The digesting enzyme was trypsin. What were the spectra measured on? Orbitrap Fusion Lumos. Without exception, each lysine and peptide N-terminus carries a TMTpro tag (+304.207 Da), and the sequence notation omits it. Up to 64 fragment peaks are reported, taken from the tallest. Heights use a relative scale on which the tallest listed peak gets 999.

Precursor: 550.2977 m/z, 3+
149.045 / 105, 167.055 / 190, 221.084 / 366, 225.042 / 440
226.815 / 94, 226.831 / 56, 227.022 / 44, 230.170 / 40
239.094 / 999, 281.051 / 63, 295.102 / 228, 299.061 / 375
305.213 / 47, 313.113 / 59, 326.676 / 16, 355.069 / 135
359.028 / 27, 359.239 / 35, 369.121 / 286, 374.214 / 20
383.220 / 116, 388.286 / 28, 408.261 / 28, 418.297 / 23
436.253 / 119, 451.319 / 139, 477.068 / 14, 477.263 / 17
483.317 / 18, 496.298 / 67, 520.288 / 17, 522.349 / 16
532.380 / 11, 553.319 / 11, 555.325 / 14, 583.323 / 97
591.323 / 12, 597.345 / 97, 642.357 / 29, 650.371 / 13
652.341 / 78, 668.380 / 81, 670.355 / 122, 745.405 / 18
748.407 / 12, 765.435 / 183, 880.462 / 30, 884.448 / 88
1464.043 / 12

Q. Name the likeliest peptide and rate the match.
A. MFSVDPATHLAR - confident, 99%

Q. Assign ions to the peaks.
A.
- y_3 +LAR, 359.239
- y_4 +H, 496.298
- y_5 +T, 597.345
- y_6 +A, 668.380
- y_7 +P, 765.435
- y_7++, 383.220
- y_8 +D, 880.462
- b_1 +M, 436.253
- b_2 +F, 583.323
- b_3 +S, 670.355
- b_5 +VD, 884.448
- y_6-H2O, 650.371
- y_7-NH3, 748.407
- y_7-H2O++, 374.214
- b_3-H2O, 652.341
- a_1, 408.261
- a_2, 555.325
- a_3, 642.357
- int PATHL, 520.288
- int PATHLA, 591.323
- cleaved tag, 305.213

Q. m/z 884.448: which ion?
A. You are looking at b_5 at m/z 884.448, which corresponds to the first 5 residues (MFSVD), charge 1+.